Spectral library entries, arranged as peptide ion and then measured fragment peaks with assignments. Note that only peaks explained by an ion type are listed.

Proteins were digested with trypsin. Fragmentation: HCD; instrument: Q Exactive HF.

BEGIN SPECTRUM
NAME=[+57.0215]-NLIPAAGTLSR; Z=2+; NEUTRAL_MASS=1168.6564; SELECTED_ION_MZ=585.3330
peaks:
885.511:19 y9
772.428:100 y8
755.406:5 y8-NH3
754.421:5 y8-H2O
675.377:4 y7
604.344:5 y6
386.718:5 y8++
381.212:4 b3-NH3
285.155:71 b2
268.128:9 b2-NH3
257.160:98 a2
245.123:4 y2-NH3
240.133:11 int(PAA)
215.138:7 int(TL)
201.122:27 int(LS)
197.128:7 int(TL-H2O)
187.143:13 int(TL-CO)
183.112:9 int(LS-H2O)
175.118:23 y1
173.128:17 int(LS-CO)
172.071:21 b1
169.096:9 int(PA)
158.092:7 y1-NH3
144.076:20 a1
141.102:9 int(PA-CO)
129.065:4 int(AG)
101.071:11 int(AG-CO)
END SPECTRUM
Estimated probability: 0.85

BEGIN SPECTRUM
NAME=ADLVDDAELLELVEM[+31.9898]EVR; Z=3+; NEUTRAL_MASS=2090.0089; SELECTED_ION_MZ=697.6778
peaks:
1262.663:8 y10
1184.563:5 b11
1149.578:22 y9
1036.495:53 y8
1018.488:9 y8-H2O
942.441:15 b9
907.454:56 y7
829.353:20 b8
811.347:6 b8-H2O
794.370:89 y6
695.302:100 y5
677.289:10 y5-H2O
566.259:35 y4
443.211:6 int(DLVD)
431.140:13 int(DDAE)
429.198:9 int(DAEL)
403.229:10 y3
399.224:8 b4
392.147:6 int(VEM[+31.9898])
371.228:6 a4
356.219:7 int(ELL)
328.188:6 int(DLV)
316.113:10 int(DAE)
314.171:9 int(AEL)
302.098:12 int(DDA)
300.155:48 b3
293.080:11 int(EM[+31.9898])
275.069:9 int(EM[+31.9898]-H2O)
274.187:35 y2
272.158:7 a3
257.160:6 y2-NH3
243.133:23 int(EL)
231.060:6 int(DD)
229.117:14 int(DL)
227.174:8 int(LL)
215.138:18 int(EL-CO)
213.160:13 int(LV)
201.123:12 int(DL-CO)
201.087:12 int(AE)
199.180:8 int(LL-CO)
187.071:27 b2
185.165:25 int(LV-CO)
175.119:59 y1
159.076:14 a2
158.092:8 y1-NH3
102.055:32 imm. E
END SPECTRUM
Estimated probability: 0.90

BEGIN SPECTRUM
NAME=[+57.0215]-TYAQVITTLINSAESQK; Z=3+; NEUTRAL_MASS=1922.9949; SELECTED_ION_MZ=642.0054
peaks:
1191.623:10 y11
989.528:11 y9
917.469:7 b8-H2O
876.439:52 y8
859.416:11 y8-NH3
816.426:11 b7-H2O
763.355:72 y7
746.330:19 y7-NH3
733.385:32 b6
649.313:31 y6
620.302:100 b5
603.280:6 b5-NH3
592.305:8 a5
562.280:18 y5
521.234:61 b4
491.245:15 y4
393.176:30 b3
362.202:37 y3
322.139:38 b2
299.170:18 int(AQV)
294.144:55 a2
275.170:8 y2
258.144:15 y2-NH3
257.161:7 y2-H2O
228.133:13 int(QV)
216.097:7 int(SQ)
215.138:14 int(IT)
202.081:9 int(NS)
200.102:18 int(AQ)
197.128:8 int(IT-H2O)
187.144:16 int(IT-CO)
159.076:7 b1
147.112:20 y1
136.075:19 imm. Y
131.081:21 a1
130.086:9 y1-NH3
129.102:18 y1-H2O
102.055:9 imm. E
101.071:8 imm. Q
END SPECTRUM
Estimated probability: 0.85